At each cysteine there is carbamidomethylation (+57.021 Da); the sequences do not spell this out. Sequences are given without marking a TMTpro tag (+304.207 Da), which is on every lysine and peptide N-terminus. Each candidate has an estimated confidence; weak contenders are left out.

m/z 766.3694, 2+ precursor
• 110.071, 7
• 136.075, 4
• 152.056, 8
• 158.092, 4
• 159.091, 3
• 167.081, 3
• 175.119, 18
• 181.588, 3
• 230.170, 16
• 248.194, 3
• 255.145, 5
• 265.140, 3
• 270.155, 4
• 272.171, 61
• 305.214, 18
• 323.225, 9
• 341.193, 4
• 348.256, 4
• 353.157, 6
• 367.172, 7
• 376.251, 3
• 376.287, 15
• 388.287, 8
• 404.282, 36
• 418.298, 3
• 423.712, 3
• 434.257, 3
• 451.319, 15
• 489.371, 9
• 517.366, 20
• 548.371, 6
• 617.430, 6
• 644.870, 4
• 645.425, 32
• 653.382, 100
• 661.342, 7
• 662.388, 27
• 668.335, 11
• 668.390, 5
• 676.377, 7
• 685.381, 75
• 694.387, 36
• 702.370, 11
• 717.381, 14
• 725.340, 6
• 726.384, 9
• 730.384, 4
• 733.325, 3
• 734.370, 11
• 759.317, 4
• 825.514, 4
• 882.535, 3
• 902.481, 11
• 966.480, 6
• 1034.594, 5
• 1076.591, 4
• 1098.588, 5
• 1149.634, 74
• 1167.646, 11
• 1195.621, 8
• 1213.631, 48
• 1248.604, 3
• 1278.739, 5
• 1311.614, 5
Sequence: VIQPM(ox)GM(ox)S(ph)PR - 0.99
PTMs: oxidation on M5, oxidation on M7 and phosphorylation on S8; Chemical formula: C55[13C]7H108N15[15N]2O21PS2; Error: -1.2 ppm; Source protein: Chaperone Ric-8A (Ric8a, Q3TIR3); Protein's organism: Mus musculus
Peak assignments: 158.092 = y1-NH3, 175.119 = y1, 255.145 = y2-NH3, 272.171 = y2, 305.214 = intact tag, 341.193 = y3-H3PO4, 376.287 = a1, 404.282 = b1, 489.371 = a2, 517.366 = b2, 617.430 = a3, 645.425 = b3, 717.381 = p-H3PO4^2, 734.370 = p-CH4SO^2, 825.514 = b5-CH4SO, 882.535 = b6-CH4SO

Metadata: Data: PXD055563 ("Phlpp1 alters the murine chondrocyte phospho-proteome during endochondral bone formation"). This sample is of Mus musculus origin. Sample details: material: chondrocytes; extract: phosphopeptide enriched (Fe-NTA); fraction: 11. Proteins were proteolysed with trypsin. Data acquired on Orbitrap Fusion Lumos.